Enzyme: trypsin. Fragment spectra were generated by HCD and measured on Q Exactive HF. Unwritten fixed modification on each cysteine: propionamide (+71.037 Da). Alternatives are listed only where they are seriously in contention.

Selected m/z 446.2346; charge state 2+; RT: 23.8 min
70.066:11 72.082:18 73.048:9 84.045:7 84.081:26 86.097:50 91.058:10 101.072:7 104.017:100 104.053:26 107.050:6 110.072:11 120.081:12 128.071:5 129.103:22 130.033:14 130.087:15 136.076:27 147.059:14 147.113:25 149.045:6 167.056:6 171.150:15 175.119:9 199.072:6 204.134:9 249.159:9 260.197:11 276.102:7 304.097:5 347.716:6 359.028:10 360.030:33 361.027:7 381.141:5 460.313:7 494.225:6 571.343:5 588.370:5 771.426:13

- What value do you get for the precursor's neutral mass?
  From (m/z − 1.00728) × 2 we get 890.455 Da.

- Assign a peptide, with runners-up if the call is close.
  CEQSLLK
Match probability: 95%

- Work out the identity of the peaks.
  84.05 imm. E-H2O | 84.08 imm. K-NH3 | 86.10 imm. L/I | 101.07 imm. Q | 129.10 y1-H2O+ | 130.09 y1-NH3+ | 147.06 a1+ | 147.11 y1+ | 260.20 y2+ | 276.10 a2+ | 304.10 b2+ | 460.31 y4+ | 571.34 y5-NH3+ | 588.37 y5+